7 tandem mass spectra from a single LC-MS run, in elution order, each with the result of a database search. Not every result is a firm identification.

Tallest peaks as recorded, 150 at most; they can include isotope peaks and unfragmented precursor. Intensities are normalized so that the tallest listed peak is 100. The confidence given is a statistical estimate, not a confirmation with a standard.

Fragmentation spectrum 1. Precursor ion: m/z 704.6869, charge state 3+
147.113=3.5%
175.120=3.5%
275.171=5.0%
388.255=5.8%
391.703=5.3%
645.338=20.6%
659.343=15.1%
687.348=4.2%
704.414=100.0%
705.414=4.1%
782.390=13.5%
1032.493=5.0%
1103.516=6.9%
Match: M(ox)REIVHVQAGQC(cam)GNQIGAK - high
Molecular formula: C86H146N30O28S2 | Explained intensity: 34% | Bonds covered: 7 of 18 | From protein: Tubulin beta chain (PBANKA_1206900, A0A509ATN3) | Protein positions: 1-19
Ion assignments: 147.113 -> y1 +K, 275.171 -> y3 +GA, 388.255 -> y4 +I, 1032.493 -> y10, 1103.516 -> y11 +A, 645.338 -> b5, 782.390 -> b6 +H, 391.703 -> b6++

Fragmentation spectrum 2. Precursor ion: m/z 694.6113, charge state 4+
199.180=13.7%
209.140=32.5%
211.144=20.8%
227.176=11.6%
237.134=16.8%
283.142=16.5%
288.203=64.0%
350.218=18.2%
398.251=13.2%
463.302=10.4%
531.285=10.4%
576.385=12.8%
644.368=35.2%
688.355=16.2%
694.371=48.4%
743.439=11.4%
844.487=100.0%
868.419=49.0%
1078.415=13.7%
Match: HVIIIM(ox)TDGLHNM(ox)GGNPVTVIQDIR - high
Molecular formula: C119H199N35O37S2 | Explained intensity: 75% | Bonds covered: 10 of 24
Ion assignments: 288.203 -> y2 +IR, 531.285 -> y4 +QD, 644.368 -> y5 +I, 743.439 -> y6 +V, 844.487 -> y7 +T, 237.134 -> b2 +HV, 350.218 -> b3 +I, 463.302 -> b4 +I, 576.385 -> b5 +I, 868.419 -> b16++, 209.140 -> a2, 199.180 -> internal II-CO, 227.176 -> internal II

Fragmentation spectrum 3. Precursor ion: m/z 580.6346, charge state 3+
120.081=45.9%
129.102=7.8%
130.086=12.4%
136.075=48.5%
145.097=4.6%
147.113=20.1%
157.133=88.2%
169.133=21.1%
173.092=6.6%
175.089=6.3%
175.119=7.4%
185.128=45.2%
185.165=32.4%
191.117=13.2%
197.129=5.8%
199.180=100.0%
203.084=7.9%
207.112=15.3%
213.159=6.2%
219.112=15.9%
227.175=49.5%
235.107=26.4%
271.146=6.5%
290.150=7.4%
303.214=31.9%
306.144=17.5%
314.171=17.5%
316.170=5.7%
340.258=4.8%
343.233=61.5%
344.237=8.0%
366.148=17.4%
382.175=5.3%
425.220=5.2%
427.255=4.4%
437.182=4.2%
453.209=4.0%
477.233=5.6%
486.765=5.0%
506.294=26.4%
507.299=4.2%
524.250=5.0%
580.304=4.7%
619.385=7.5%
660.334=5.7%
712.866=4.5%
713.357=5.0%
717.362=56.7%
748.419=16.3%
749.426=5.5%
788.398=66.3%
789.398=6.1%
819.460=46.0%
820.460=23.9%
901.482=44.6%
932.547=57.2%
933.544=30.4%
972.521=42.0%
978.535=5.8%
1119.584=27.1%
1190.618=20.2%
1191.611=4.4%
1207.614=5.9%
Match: ALMAYAFALAGNQDKR - very high
Molecular formula: C77H122N22O22S | Explained intensity: 52% | Bonds covered: 11 of 15
Ion assignments: 175.119 -> y1 +R, 303.214 -> y2 +K, 660.334 -> y5 +NQD, 717.362 -> y6 +G, 788.398 -> y7 +A, 901.482 -> y8 +L, 972.521 -> y9 +A, 486.765 -> y9++, 1119.584 -> y10 +F, 1190.618 -> y11 +A, 712.866 -> y13++ +AY, 185.128 -> b2 +AL, 316.170 -> b3 +M, 157.133 -> a2, 175.089 -> internal MA-CO, 191.117 -> internal AF-CO, 203.084 -> internal MA, 207.112 -> internal AY-CO, 219.112 -> internal AF, 235.107 -> internal AY, 290.150 -> internal AFA, 306.144 -> internal AYA, 366.148 -> internal MAY, 382.175 -> internal YAF, 437.182 -> internal MAYA, 453.209 -> internal AYAF, 120.081 -> imm. F, 136.075 -> imm. Y, 789.398 -> y7 13C

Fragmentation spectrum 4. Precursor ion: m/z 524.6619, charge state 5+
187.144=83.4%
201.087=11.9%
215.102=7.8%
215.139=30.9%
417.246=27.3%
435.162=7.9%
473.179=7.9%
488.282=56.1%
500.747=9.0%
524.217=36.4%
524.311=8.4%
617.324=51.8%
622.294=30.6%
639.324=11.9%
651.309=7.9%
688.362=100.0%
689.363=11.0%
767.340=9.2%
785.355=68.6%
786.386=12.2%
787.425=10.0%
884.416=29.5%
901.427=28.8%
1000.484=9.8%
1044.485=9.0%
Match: TILDDLRTDDQFSVVDFNHNVR - low
Ion assignments: 639.324 -> y5, 786.386 -> y6 +F, 901.427 -> y7 +D, 1000.484 -> y8 +V, 500.747 -> y8++, 215.139 -> b2 +TI, 622.294 -> y5-NH3, 884.416 -> y7-NH3, 187.144 -> a2

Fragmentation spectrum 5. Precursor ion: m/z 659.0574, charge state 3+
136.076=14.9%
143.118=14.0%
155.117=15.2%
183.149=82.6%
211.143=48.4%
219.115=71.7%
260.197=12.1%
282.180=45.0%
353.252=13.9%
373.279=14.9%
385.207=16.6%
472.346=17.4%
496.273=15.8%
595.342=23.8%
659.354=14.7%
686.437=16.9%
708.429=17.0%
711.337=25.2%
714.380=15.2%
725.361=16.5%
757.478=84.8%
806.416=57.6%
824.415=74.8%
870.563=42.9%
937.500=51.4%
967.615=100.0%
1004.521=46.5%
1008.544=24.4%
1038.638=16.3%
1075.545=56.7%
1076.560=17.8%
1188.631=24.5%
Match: VVSHNSSLLAPIAVDVILK - very high
Molecular formula: C90H155N23O26 | Explained intensity: 69% | Bonds covered: 10 of 18 | From protein: T-complex protein 1 subunit delta (PBANKA_1134100, A0A509ALA2) | Protein positions: 164-182
Ion assignments: 260.197 -> y2 +LK, 373.279 -> y3 +I, 472.346 -> y4 +V, 686.437 -> y6 +VD, 757.478 -> y7 +A, 870.563 -> y8 +I, 967.615 -> y9 +P, 1038.638 -> y10 +A, 711.337 -> b7, 824.415 -> b8 +L, 937.500 -> b9 +L, 1008.544 -> b10 +A, 806.416 -> b8-H2O, 183.149 -> internal PI-CO, 211.143 -> internal PI, 282.180 -> internal LAP, 385.207 -> internal AVDV, 496.273 -> internal PIAVD, 595.342 -> internal PIAVDV

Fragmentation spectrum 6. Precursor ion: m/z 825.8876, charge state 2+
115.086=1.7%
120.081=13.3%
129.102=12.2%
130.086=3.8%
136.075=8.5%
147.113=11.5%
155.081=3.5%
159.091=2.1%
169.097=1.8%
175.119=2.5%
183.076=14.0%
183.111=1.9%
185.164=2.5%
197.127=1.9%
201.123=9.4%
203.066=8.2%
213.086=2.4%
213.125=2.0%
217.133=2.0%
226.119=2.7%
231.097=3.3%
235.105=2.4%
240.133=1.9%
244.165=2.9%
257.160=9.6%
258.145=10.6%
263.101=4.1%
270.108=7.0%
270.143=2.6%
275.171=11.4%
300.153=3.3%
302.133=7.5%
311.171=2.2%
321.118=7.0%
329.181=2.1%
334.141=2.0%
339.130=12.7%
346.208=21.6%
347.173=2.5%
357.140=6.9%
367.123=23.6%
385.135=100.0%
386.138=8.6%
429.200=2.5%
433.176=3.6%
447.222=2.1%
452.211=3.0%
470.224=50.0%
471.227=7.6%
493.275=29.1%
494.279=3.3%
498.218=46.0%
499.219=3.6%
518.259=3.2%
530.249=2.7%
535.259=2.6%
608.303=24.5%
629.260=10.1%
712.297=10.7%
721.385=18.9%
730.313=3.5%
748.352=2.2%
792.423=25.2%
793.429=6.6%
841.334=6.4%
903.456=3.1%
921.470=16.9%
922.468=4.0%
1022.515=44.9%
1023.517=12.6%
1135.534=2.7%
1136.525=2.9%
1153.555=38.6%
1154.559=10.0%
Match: (pyro)-QASDIMTEALDFAQK - very high
Molecular formula: C71H111N17O26S | Explained intensity: 89% | Bonds covered: 13 of 14 | From protein: Fam-a protein (PBANKA_1327300, A0A509AQ03) | Protein positions: 52-66
Ion assignments: 147.113 -> y1 +K, 275.171 -> y2 +Q, 346.208 -> y3 +A, 493.275 -> y4 +F, 608.303 -> y5 +D, 721.385 -> y6 +L, 792.423 -> y7 +A, 921.470 -> y8 +E, 1022.515 -> y9 +T, 1153.555 -> y10 +M, 183.076 -> b2 +(pyro)-QA, 270.108 -> b3 +S, 385.135 -> b4 +D, 498.218 -> b5 +I, 629.260 -> b6 +M, 730.313 -> b7 +T, 129.102 -> y1-H2O, 130.086 -> y1-NH3, 257.160 -> y2-H2O, 258.145 -> y2-NH3, 329.181 -> y3-NH3, 903.456 -> y8-H2O, 1135.534 -> y10-H2O, 1136.525 -> y10-NH3, 367.123 -> b4-H2O, 712.297 -> b7-H2O, 841.334 -> b8-H2O, 155.081 -> a2, 357.140 -> a4, 470.224 -> a5, 203.066 -> internal SD, 213.086 -> internal TE-H2O, 231.097 -> internal TE, 235.105 -> internal DF-CO, 263.101 -> internal DF, 300.153 -> internal ALD, 302.133 -> internal TEA, 334.141 -> internal DFA, 347.173 -> internal FAQ, 429.200 -> internal EALD, 433.176 -> internal MTEA, 447.222 -> internal ALDF, 120.081 -> imm. F, 386.138 -> b4 13C, 471.227 -> a5 13C, 494.279 -> y4 13C, 499.219 -> b5 13C, 793.429 -> y7 13C, 922.468 -> y8 13C, 1023.517 -> y9 13C, 1154.559 -> y10 13C

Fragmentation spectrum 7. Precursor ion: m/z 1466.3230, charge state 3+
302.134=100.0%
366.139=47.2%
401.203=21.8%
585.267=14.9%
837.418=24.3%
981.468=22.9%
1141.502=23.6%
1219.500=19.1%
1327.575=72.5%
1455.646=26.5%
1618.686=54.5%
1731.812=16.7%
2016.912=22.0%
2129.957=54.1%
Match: ATEVPVSWDSFNNGDC(cam)FILDLGNNIYQWC(cam)GSGSNKFER - high
Molecular formula: C193H278N52O63S2 | Explained intensity: 87% | Bonds covered: 11 of 37
Ion assignments: 837.418 -> y7, 981.468 -> y9 +GS, 1141.502 -> y10 +C(cam), 1327.575 -> y11 +W, 1455.646 -> y12 +Q, 1618.686 -> y13 +Y, 1731.812 -> y14 +I, 2016.912 -> y17 +GNN, 2129.957 -> y18 +L, 302.134 -> b3 +ATE, 401.203 -> b4 +V, 585.267 -> internal PVSWD

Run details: The enzyme used for digestion was trypsin. Spectra from Q Exactive Plus.